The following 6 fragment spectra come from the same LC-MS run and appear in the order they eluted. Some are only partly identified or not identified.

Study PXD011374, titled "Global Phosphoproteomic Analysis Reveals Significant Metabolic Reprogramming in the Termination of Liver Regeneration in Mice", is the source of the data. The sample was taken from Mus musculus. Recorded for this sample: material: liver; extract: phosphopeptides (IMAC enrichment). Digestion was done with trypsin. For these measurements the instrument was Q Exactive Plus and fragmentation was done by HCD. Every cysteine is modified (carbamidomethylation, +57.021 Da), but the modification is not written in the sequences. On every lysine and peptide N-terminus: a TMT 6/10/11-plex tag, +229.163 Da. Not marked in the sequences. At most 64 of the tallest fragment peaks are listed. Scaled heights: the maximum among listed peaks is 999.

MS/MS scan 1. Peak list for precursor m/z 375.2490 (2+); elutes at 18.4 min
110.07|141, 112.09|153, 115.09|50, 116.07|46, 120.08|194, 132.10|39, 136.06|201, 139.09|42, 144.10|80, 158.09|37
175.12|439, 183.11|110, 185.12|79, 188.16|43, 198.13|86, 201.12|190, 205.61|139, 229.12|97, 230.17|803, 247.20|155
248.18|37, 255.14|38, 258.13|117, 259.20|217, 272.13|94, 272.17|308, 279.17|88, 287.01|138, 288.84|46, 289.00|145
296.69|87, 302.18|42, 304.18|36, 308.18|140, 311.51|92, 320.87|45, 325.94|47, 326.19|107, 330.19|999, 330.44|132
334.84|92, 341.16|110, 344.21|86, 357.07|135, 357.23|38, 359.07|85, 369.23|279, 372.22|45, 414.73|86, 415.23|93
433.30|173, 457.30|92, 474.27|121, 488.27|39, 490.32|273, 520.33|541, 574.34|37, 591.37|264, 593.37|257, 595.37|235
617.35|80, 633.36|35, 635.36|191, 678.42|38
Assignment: unassigned

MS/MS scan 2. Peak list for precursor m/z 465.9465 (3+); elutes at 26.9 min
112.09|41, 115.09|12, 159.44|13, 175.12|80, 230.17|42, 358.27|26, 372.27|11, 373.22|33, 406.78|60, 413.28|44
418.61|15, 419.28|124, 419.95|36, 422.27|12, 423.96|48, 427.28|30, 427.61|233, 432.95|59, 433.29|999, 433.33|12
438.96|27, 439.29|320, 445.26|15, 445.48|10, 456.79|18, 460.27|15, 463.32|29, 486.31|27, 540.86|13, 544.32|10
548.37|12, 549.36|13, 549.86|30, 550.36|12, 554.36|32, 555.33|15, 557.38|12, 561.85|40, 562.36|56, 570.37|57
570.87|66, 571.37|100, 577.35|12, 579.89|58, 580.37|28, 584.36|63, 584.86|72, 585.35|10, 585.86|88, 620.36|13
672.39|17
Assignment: RKS[Phospho]LPTR 85%
PTMs: phosphorylation on S3
Matched intensity: 45%
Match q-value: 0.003
Protein match: Phosphatidylinositol-3,5-bisphosphate 3-phosphatase MTMR14 (Mtmr14, Q8VEL2)
Taxon: Mus musculus
Fragment assignments: 112.09 = immonium R-NH3, 175.12 = y1, 230.17 = cleaved tag, 358.27 = a1, 372.27 = b2++, 373.22 = y3, 406.78 = b3-H3PO4++, 433.29 = parent-H3PO4+++, 456.79 = y6-H3PO4++, 460.27 = parent-NH3+++, 463.32 = b4-H3PO4++, 486.31 = y4, 555.33 = y5-H3PO4, 562.36 = b6-H3PO4++

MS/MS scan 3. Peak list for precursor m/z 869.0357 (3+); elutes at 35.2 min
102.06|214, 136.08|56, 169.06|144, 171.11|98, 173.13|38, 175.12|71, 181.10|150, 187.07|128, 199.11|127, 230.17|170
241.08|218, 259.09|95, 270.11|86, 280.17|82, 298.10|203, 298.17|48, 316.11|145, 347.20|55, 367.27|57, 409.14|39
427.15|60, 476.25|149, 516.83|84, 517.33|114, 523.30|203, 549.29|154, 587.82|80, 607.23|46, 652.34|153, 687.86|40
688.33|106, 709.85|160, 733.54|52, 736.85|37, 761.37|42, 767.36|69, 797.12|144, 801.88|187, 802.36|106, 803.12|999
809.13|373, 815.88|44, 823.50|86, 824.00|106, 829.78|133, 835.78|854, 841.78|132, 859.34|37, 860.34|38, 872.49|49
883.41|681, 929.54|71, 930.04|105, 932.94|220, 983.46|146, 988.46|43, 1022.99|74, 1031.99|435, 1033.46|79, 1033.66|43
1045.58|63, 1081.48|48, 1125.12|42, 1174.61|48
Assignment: none found

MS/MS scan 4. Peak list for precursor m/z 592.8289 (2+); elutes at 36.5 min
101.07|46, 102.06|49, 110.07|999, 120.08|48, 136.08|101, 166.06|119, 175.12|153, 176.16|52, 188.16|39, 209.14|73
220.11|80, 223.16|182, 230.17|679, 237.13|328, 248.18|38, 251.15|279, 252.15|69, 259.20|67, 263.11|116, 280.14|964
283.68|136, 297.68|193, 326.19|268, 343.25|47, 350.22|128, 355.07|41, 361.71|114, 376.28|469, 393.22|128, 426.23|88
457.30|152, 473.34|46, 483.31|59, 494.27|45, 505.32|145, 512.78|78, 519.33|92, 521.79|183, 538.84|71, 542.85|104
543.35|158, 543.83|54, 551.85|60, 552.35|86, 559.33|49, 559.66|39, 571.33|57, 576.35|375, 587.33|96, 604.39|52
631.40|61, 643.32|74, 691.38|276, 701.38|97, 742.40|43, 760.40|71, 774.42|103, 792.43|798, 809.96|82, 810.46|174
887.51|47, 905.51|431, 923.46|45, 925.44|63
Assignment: none found

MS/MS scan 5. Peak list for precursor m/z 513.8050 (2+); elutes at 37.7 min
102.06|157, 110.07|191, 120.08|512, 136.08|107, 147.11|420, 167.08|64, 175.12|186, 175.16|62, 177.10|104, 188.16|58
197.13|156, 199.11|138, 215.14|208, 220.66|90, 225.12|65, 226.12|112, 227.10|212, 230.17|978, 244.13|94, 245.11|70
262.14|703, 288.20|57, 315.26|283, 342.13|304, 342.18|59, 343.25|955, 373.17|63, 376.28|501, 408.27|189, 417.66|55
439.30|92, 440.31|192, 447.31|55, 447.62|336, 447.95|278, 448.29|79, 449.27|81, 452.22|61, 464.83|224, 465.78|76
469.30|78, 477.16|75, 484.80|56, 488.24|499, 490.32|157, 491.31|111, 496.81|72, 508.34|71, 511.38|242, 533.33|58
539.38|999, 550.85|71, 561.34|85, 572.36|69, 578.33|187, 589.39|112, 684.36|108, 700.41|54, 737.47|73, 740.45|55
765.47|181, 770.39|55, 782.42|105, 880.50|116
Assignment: no peptide assigned

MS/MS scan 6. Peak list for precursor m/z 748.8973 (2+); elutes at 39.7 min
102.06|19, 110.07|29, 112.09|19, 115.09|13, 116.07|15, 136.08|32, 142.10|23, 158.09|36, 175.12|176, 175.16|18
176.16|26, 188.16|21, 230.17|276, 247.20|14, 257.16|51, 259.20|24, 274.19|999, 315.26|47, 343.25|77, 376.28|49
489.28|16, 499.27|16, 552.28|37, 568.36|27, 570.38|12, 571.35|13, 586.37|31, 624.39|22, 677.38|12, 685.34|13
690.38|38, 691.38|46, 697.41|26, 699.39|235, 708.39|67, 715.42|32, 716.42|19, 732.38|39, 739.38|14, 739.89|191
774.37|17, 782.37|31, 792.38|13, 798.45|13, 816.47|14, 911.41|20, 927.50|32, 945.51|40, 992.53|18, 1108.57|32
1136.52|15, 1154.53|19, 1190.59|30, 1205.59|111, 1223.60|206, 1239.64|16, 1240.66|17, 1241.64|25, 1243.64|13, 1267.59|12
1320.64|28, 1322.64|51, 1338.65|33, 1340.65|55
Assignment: not identified